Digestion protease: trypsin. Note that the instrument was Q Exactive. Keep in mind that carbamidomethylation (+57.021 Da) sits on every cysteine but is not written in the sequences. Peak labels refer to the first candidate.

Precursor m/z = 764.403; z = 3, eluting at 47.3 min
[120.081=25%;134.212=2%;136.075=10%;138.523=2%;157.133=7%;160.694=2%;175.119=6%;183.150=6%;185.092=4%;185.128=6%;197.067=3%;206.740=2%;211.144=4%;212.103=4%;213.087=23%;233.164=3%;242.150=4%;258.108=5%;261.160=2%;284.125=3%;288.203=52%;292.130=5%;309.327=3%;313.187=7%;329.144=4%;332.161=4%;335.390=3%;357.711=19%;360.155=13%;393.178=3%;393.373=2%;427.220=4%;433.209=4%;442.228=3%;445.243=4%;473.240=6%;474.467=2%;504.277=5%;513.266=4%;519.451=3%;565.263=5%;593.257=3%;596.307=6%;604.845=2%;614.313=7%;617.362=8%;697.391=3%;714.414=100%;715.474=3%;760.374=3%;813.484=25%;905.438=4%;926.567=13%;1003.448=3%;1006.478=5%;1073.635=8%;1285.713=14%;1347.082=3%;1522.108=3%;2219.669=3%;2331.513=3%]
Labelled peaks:
120.08  imm(F)
136.08  imm(Y)
157.13  a2
175.12  y1
183.15  int PL-CO
185.09  int PD-CO
185.13  b2
211.14  int PL
213.09  int PD
233.16  int FI-CO
242.15  int LQ
258.11  int QE
261.16  int FI
288.20  y2
292.13  int YQ
313.19  b3
329.14  int QEA
357.71  y6++
360.16  int PDF
393.18  int TYQ
427.22  int PLTD
442.23  b4
473.24  int PDFI
504.28  y4
513.27  b5
596.31  b6-H2O
614.31  b6
617.36  y5
697.39  y6-NH3
714.41  y6
813.48  y7
905.44  b8
926.57  y8
1006.48  b9
1073.64  y9
1285.71  y11
Hits:
1. ALQEATYQTPDFIVPLTDLR | confident
Mods: none
Elemental formula: C104H163N25O33
Calculated mass: 2290.1845 Da
Bond coverage: 15 of 19
Observed mass: 2290.187 Da
Order not fixed by the main ion series: A1-L2, Y7-Q8, P10-D11, T17-D18